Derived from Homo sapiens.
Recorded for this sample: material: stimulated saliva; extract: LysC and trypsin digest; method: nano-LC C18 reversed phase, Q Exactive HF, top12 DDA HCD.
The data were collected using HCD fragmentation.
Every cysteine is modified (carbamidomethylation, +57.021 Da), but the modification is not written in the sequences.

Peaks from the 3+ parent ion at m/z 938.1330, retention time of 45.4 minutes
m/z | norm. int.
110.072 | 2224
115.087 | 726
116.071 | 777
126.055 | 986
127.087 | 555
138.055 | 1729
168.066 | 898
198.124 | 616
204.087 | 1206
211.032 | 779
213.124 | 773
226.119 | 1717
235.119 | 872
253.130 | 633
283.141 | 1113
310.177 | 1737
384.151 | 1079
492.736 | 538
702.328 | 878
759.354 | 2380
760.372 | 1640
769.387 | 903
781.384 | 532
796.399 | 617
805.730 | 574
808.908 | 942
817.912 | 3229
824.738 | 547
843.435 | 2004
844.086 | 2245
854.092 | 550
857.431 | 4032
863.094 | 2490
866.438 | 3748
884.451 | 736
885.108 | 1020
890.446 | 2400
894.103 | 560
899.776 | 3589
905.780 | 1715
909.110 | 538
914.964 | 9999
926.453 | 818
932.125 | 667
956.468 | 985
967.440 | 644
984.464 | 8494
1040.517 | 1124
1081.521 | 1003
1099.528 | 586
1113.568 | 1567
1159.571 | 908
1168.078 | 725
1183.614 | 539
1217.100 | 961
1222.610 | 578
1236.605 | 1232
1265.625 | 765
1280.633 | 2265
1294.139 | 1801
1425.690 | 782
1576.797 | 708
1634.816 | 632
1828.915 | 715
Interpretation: PQGPPQQGGHPPPPQGRPQGPPQQGGHP
Est. probability: 0.90
Lower-ranked matches: none
Modified residues: none; Monoisotopic mass: 2811.3702 Da; Mass error: +2.5 ppm; Protein's organism: Homo sapiens; Precursor neutral mass: 2811.377 Da
Peak annotations: {"110.072": "imm. H", "116.071": "y1", "198.124": "a2", "226.119": "b2", "235.119": "y2-H2O", "253.130": "y2", "283.141": "b3", "492.736": "b10^2", "769.387": "y15^2", "817.912": "y16^2", "844.086": "y25^3", "857.431": "b17^2", "863.094": "y26^3", "866.438": "y17^2", "905.780": "y27^3", "914.964": "y18^2", "932.125": "prec-H2O^3", "956.468": "a10", "967.440": "b10-NH3", "984.464": "b10", "1040.517": "y21^2", "1081.521": "b11", "1099.528": "y11", "1159.571": "b23^2", "1217.100": "y24^2", "1265.625": "y25^2", "1280.633": "b26^2", "1294.139": "y26^2", "1634.816": "y16", "1828.915": "y18"}